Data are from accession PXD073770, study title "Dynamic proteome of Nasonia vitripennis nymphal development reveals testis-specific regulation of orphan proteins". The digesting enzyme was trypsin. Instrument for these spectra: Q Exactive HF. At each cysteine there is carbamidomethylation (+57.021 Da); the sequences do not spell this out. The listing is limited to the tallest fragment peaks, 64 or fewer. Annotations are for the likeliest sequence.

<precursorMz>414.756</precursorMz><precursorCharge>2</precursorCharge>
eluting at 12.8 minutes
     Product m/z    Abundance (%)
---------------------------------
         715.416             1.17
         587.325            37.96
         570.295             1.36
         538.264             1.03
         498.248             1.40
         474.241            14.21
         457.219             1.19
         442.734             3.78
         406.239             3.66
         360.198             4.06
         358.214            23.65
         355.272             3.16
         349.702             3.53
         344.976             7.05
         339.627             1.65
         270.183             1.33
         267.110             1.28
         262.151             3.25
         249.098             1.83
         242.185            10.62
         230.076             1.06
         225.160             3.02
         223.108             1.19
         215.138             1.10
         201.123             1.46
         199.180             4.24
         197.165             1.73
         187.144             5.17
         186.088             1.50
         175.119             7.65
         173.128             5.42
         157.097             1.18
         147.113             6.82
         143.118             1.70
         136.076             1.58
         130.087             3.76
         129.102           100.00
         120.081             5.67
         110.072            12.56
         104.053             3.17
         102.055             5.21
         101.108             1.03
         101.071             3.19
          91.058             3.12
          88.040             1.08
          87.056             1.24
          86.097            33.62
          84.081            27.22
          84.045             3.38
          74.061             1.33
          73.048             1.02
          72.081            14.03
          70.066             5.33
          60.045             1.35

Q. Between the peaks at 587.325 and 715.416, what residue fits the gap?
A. The gap equals 128.091 and corresponds to lysine (K), which has a residue mass of 128.095.

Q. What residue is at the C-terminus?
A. Arginine (R)

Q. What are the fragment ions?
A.
* 175.119 = y1 +R
* 360.198 = y3 +GQ
* 474.241 = y4 +N
* 587.325 = y5 +L
* 715.416 = y6 +K
* 358.214 = y6++
* 242.185 = b2 +LK
* 355.272 = b3 +L
* 457.219 = y4-NH3
* 570.295 = y5-NH3
* 349.702 = y6-NH3++
* 225.160 = b2-NH3
* 406.239 = precursor-NH3++
* 84.045 = imm(Q-NH3)
* 84.081 = imm(K-NH3)
* 86.097 = imm(L/I)
* 87.056 = imm(N)
* 101.071 = imm(Q)
* 101.108 = imm(K)

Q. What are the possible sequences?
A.
1. LKLNGQR, 99%